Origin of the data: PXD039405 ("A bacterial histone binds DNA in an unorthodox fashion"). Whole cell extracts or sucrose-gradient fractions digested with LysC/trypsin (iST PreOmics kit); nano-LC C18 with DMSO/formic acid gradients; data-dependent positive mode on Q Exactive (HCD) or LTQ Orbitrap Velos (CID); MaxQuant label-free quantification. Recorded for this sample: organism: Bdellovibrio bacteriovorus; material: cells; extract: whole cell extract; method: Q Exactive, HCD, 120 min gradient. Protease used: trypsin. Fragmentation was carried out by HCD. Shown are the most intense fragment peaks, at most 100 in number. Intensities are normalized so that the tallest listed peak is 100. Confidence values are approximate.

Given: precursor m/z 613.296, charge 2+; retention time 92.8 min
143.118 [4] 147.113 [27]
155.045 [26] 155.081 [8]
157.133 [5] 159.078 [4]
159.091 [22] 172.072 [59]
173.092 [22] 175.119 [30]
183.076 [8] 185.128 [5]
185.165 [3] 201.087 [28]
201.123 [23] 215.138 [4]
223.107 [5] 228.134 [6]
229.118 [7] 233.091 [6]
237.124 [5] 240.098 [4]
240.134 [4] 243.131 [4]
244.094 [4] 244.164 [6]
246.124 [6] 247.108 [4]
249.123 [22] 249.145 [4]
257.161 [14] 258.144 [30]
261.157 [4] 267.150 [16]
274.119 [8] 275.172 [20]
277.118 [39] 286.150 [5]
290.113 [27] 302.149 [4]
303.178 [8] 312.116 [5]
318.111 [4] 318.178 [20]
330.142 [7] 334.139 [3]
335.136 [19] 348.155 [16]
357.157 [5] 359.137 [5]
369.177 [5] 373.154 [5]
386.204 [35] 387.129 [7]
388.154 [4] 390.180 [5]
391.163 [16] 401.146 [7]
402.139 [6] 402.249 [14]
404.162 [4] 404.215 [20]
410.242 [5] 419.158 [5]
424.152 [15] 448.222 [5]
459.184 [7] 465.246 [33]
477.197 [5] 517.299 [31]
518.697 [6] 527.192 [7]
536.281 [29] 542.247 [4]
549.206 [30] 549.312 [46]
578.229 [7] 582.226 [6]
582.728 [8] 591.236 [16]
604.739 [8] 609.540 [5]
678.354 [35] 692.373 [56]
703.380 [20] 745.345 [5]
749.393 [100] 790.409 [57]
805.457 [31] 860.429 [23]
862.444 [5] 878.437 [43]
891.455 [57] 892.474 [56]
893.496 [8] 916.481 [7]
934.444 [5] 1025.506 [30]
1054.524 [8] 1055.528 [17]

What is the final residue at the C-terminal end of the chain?
Arginine, symbol R.

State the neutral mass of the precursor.
1224.577 Da; that is (m/z − 1.00728) times 2.

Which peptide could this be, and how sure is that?
* EAFEAEFVQR (0.99)

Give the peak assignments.
749.393 is y6 | 549.312 is y4 | 878.437 is y7 | 678.354 is y5 | 1025.506 is y8 | 175.119 is y1 | 201.087 is b2 | 860.429 is y7-H2O | 173.092 is a2 | 348.155 is b3 | 402.249 is y3 | 183.076 is b2-H2O | 303.178 is y2 | 459.184 is b4-H2O | 330.142 is b3-H2O | 286.150 is y2-NH3 | 477.197 is b4
Likely co-fragmented peptide: GNYSLGVAFGNK (2+), giving 147.113 is y1 | 172.072 is b2 | 261.157 is y2 | 318.178 is y3 | 335.136 is b3 | 465.246 is y4 | 536.281 is y5 | 692.373 is y7 | 805.457 is y8